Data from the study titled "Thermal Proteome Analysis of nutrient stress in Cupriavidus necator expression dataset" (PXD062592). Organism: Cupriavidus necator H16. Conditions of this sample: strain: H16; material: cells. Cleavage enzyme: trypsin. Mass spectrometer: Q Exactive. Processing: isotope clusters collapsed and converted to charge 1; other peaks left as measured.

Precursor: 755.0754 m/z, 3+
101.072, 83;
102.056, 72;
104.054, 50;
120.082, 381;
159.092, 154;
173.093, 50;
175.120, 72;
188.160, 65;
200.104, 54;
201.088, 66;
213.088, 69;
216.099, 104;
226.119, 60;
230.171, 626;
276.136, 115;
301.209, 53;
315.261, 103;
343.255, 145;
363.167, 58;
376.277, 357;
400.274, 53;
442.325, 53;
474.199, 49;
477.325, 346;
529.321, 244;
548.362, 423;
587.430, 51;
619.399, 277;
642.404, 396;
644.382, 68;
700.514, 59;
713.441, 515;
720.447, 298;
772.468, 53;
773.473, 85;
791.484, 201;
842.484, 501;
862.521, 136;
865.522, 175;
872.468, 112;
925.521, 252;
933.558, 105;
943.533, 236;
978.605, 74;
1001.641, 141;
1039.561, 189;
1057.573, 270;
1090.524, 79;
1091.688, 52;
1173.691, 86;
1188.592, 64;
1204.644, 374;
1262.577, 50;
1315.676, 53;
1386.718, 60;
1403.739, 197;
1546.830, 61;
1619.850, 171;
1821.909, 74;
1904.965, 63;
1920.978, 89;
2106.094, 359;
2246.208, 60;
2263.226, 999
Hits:
1) [+229.1629]-K[+229.1629]IVSDGN[+0.9840]GMNAWVAWR (about even)
Measured neutral mass: 2262.204 Da
Ions assigned: imm(M) 104.054; imm(W) 159.092; y1+ 175.120; cleaved tag 230.171; b1+ 587.430; b2+ 700.514; b5+ 1001.641; y9+ 1090.524; b7+ 1173.691; y11+ 1262.577; b11+ 1546.830